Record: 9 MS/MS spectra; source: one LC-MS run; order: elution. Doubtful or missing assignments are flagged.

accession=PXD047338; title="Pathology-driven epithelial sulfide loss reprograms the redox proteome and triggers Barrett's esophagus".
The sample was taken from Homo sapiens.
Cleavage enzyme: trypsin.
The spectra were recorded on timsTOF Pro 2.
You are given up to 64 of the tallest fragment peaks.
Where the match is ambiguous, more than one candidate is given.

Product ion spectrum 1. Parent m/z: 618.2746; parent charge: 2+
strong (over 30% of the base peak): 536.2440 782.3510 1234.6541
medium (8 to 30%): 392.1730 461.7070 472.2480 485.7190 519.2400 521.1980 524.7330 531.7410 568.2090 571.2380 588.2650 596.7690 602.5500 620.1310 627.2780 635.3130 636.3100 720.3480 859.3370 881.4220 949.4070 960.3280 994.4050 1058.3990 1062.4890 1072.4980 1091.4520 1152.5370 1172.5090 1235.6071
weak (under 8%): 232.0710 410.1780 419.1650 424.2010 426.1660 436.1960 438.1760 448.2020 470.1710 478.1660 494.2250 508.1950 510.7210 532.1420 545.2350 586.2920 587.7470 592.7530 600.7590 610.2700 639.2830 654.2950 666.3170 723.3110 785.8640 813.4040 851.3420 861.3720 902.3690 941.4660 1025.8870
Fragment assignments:
mz,ion
588.27,y5
448.20,b4
519.24,b5
571.24,y5-NH3
859.34,b8-H2O
Match: GM[Oxidation]RSAEDNSPR
Chance of being right: 30%
Runners-up: anything else 70%

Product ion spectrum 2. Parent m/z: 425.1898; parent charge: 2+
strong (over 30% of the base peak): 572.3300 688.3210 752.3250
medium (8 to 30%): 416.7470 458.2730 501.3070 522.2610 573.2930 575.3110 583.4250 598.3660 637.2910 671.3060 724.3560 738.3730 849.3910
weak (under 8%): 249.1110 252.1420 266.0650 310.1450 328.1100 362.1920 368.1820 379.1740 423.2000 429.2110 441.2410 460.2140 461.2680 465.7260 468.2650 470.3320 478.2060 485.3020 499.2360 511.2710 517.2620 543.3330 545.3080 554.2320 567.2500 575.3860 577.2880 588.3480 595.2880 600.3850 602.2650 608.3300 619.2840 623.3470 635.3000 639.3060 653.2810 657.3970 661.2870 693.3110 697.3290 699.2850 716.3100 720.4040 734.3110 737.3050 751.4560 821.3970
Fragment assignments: no assignments
Match: not identified

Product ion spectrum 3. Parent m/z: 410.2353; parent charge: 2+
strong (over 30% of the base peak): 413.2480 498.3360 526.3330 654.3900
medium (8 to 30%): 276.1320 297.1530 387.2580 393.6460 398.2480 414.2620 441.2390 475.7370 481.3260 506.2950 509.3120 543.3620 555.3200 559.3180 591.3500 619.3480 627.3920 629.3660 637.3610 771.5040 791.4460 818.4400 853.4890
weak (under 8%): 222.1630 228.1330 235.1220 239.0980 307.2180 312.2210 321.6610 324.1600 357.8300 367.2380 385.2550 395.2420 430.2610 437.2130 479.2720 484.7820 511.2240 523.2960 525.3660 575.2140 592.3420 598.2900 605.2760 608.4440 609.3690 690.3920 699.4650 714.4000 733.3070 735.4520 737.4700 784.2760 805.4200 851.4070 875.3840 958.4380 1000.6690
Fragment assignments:
mz,ion
506.30,y4
413.25,b4
526.33,b5
654.39,b6
276.13,y2-H2O
297.15,b3-NH3
395.24,b4-H2O
509.31,b5-NH3
637.36,b6-NH3
385.26,a4
498.34,a5
228.13,internal QV
Match: KGQVIQF
Chance of being right: 65%
Runners-up: anything else 35%

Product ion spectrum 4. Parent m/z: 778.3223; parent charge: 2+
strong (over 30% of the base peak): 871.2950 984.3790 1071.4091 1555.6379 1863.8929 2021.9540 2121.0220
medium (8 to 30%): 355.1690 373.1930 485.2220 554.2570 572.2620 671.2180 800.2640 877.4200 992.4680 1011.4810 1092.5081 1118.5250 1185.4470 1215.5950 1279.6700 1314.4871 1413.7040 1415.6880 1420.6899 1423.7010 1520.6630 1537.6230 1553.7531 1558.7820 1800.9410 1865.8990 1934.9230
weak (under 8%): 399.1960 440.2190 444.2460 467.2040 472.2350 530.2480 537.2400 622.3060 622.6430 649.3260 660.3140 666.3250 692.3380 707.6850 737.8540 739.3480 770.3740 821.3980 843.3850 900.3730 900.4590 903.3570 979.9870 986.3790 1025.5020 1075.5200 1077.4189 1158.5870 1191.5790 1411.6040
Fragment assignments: no assignments
Match: unknown

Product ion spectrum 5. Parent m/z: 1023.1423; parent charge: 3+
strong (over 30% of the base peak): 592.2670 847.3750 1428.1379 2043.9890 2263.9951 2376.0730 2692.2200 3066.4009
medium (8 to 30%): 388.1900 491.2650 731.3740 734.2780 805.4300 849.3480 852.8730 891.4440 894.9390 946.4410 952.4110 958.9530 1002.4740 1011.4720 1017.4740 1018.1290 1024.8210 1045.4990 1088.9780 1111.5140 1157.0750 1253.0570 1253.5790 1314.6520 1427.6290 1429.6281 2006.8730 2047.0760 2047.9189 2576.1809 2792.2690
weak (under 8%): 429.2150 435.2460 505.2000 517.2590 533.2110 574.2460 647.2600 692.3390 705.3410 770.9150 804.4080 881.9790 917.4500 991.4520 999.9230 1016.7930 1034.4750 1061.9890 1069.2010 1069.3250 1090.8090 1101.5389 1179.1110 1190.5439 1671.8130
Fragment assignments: no assignments
Match: not identified

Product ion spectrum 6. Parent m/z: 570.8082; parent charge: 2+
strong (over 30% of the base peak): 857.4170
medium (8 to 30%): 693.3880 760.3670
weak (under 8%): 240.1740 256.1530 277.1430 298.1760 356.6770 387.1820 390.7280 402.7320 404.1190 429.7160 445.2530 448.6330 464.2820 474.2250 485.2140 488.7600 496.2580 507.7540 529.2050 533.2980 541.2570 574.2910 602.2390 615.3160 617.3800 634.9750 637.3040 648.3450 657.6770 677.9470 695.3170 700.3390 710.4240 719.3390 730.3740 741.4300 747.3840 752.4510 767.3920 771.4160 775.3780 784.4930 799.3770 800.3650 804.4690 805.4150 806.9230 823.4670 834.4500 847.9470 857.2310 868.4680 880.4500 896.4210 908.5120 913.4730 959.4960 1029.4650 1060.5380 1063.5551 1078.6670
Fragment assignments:
mz,ion
445.25,y4
574.29,y5
760.37,y6
857.42,y7
533.30,y9-H2O++
Match: GLIPWEQAAR
Chance of being right: 50%
Runners-up: anything else 50%

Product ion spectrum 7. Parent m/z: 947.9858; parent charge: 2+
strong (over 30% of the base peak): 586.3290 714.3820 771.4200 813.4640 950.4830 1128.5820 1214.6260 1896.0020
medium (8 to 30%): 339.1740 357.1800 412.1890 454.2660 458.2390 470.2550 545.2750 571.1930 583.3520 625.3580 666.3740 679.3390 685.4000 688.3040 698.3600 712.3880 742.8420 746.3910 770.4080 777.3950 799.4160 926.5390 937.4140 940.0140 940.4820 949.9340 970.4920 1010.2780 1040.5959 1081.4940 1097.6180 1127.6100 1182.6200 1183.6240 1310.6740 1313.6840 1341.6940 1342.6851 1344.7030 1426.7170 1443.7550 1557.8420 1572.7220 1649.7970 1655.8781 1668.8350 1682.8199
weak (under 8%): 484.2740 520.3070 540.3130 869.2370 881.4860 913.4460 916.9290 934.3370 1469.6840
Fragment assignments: no assignments
Match: none found

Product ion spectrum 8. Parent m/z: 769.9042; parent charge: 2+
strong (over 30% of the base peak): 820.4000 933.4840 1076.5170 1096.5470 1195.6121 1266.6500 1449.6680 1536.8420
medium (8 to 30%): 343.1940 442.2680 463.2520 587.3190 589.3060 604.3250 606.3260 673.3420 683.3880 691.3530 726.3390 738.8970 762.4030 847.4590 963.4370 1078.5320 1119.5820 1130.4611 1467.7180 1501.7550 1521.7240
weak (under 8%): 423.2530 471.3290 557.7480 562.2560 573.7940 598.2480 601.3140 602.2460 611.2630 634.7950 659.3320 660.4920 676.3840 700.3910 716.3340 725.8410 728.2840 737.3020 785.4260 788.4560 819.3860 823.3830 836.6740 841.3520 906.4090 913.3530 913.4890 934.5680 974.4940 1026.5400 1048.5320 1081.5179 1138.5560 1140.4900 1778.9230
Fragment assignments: no assignments
Match: none found
Several fragments fit a peptide of similar m/z: ATVAVYLESLQDTK (2+), giving b5 442.27, y7 820.40, b8 847.46, y8 933.48, y9 1096.55, y11 1266.65

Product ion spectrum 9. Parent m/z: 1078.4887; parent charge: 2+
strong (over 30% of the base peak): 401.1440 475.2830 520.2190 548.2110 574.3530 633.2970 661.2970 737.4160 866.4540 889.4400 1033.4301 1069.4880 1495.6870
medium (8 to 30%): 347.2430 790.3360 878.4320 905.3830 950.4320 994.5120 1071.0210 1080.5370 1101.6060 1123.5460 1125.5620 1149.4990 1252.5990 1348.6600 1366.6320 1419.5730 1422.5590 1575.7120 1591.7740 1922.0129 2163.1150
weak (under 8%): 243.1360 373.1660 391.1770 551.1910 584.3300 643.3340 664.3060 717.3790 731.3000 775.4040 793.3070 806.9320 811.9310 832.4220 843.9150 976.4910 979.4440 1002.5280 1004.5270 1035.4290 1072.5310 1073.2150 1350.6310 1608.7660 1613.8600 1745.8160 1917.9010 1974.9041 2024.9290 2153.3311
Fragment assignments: no assignments
Match: not identified